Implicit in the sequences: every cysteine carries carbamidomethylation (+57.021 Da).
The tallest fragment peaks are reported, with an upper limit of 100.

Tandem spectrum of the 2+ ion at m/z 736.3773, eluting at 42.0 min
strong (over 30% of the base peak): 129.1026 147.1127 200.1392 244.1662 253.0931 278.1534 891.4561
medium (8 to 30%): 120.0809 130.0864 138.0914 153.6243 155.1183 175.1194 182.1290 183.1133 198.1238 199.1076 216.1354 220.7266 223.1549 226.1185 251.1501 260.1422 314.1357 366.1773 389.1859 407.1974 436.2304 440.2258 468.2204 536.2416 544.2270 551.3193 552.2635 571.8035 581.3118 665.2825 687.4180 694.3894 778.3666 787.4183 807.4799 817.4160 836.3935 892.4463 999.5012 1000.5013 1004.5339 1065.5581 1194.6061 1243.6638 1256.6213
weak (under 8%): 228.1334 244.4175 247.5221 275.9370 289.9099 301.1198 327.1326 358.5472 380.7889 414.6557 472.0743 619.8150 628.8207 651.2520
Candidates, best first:
- SKDHLLLEEEMK 99%
Modifications: none
Explained intensity: 51%
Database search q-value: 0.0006
Measured neutral mass: 1470.740 Da
Residues the ladder does not order: S1-K2, D3-H4
Peak annotations:
y1-H2O 129.1026
y1-NH3 130.0864
y1 147.1127
b2-H2O 198.1238
b2-NH3 199.1076
b2 216.1354
y2-H2O 260.1422
y2 278.1534
b3-NH3 314.1357
int. DHL 366.1773
y3-H2O 389.1859
y3 407.1974
a4 440.2258
b4 468.2204
y4 536.2416
b5 581.3118
y10-H2O^2 619.8150
y10^2 628.8207
y5 665.2825
b6 694.3894
y6 778.3666
b7 807.4799
y7 891.4561
y8 1004.5339
b9 1065.5581
b10 1194.6061
y10 1256.6213

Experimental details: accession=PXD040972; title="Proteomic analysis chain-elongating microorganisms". The protein sample was treated with trypsin for digestion. The measurements used Q Exactive as the mass spectrometer and HCD for fragmentation.